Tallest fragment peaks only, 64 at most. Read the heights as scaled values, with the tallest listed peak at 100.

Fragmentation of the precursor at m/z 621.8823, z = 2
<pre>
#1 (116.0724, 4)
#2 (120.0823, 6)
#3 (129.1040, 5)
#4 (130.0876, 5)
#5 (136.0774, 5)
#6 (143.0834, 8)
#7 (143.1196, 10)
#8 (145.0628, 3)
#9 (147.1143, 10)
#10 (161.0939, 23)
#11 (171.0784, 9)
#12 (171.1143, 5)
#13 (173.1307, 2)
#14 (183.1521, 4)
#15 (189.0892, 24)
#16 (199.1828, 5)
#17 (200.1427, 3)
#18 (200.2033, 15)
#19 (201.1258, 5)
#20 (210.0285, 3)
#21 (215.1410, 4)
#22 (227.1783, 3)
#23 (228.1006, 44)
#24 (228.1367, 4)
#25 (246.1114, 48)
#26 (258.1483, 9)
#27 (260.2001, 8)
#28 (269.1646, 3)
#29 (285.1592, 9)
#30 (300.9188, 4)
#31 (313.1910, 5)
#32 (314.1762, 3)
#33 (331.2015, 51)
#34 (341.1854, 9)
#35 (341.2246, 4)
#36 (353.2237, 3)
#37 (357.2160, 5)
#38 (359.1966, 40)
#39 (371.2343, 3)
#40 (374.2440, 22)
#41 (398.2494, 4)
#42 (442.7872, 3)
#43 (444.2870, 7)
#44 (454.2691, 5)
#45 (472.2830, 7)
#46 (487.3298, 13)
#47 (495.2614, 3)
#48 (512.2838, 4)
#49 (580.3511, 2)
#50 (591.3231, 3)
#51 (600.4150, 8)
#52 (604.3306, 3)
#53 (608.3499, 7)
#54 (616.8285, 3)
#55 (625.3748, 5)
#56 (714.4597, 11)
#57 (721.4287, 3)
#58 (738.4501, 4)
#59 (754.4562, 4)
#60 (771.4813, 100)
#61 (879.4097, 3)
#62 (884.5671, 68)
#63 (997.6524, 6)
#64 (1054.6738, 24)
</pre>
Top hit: TSGLIGNLLNIK, very strong
Modifications: none
Elemental formula: C55H99N15O17
Mass error: +12.6 ppm
Bond coverage: 10 of 11
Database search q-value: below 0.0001
Order taken from the database: T1-S2
Peaks accounted for: {"y7": 771.4813, "y8": 884.5671, "a4": 331.2015, "b3": 246.1114, "b3-H2O": 228.1006, "b4": 359.1966, "b2": 189.0892, "y10": 1054.6738, "a2": 161.0939, "y3": 374.2440, "y4": 487.3298, "y6": 714.4597, "y1": 147.1143, "GL-CO internal": 143.1196, "b4-H2O": 341.1854, "IGN internal": 285.1592, "SGL internal": 258.1483, "b2-H2O": 171.0784, "y2": 260.2001, "y5": 600.4150, "a5": 444.2870, "b5": 472.2830, "y9": 997.6524, "LI-CO internal": 199.1828, "y1-H2O": 129.1040, "b5-H2O": 454.2691, "y3-NH3": 357.2160, "y1-NH3": 130.0876, "GL internal": 171.1143, "NL internal": 228.1367, "y7-NH3": 754.4562, "NLL internal": 341.2246, "y8++": 442.7872, "NL-CO internal": 200.1427, "SGLI internal": 371.2343, "SG internal": 145.0628, "LI internal": 227.1783}

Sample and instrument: Sample details: material: bacterial cells; medium: meat simulation medium; time: exponential growth phase. The digesting enzyme was trypsin. Which instrument and fragmentation? Q Exactive HF-X and HCD.